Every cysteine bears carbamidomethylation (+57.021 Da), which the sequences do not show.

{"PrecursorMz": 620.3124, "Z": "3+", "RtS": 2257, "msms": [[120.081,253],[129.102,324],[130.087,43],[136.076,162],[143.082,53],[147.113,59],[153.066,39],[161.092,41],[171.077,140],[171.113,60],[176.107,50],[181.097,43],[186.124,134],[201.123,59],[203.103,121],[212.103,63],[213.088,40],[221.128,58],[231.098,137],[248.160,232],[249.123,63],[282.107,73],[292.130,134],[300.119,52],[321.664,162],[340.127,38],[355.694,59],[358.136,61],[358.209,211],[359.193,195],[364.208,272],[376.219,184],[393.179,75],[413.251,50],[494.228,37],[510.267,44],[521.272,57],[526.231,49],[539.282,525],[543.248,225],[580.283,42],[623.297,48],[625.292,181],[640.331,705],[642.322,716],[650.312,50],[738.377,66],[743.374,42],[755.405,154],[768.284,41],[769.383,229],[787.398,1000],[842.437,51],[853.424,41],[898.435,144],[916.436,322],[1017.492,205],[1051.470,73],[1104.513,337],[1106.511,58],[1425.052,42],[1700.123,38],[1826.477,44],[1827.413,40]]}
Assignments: 147.11 is y1, 248.16 is y2, 376.22 is y3, 539.28 is y4, 640.33 is y5, 787.40 is y6, 916.44 is y7, 1017.49 is y8, 1104.51 is y9, 413.25 is b3, 642.32 is b5, 321.66 is b5(2+), 755.41 is b6, 842.44 is b7, 130.09 is y1-NH3, 358.21 is y3-H2O, 359.19 is y3-NH3, 521.27 is y4-H2O, 769.38 is y6-H2O, 898.44 is y7-H2O, 510.27 is b4-NH3, 625.29 is b5-NH3, 738.38 is b6-NH3, 129.10 is a1, 201.12 is int. IS, 203.10 is int. TE-CO, 213.09 is int. TE-H2O, 221.13 is int. FT-CO, 231.10 is int. TE, 249.12 is int. FT, 292.13 is int. YQ, 358.14 is int. QND, 393.18 is int. TYQ, 494.23 is int. TYQT, 120.08 is immonium F, 136.08 is immonium Y
Proposed peptides:
1) [Carbamyl]-LKQNDISTEFTYQTK, high, 99%
Elemental formula: C81H127N21O29; Intensity explained: 79%; Protein's organism: Homo sapiens

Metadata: Organism of origin: Homo sapiens. Fragmentation mode: HCD.